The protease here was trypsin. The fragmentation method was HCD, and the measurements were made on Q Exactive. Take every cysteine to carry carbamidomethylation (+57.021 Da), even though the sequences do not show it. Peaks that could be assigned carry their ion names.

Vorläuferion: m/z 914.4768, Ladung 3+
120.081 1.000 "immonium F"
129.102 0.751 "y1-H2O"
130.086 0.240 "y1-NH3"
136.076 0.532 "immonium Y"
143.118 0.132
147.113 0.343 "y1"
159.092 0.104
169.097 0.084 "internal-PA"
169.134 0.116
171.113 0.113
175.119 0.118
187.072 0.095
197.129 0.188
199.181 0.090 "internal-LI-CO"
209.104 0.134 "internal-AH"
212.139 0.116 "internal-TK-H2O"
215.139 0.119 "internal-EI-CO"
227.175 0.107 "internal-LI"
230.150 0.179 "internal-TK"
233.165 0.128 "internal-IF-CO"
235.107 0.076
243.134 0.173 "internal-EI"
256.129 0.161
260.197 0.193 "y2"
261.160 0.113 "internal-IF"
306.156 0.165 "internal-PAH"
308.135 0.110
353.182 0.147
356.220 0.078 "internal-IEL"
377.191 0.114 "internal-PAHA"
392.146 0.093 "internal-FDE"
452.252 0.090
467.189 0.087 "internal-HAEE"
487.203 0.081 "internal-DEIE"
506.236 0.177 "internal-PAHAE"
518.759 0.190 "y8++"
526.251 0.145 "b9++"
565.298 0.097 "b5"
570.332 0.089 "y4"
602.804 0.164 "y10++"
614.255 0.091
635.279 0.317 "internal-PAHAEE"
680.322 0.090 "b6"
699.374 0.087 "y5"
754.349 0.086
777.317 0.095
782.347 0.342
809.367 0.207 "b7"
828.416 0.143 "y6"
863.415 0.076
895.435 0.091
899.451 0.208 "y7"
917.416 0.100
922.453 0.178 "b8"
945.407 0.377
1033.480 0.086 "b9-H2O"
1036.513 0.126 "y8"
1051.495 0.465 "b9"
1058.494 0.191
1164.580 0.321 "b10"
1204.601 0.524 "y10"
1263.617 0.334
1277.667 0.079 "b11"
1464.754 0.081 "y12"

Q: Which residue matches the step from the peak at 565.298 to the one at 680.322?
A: Spacing 115.024 -> aspartate (D), residue mass 115.027.

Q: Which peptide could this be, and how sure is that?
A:
1. TSTKFDEIELIFIPAHAEEFYIK: confident, 99%

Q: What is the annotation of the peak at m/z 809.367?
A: At m/z 809.367: b7, corresponding to the first 7 residues (TSTKFDE), charge 1+.

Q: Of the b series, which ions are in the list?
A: b5, b6, b7, b8, b9, b10 and b11.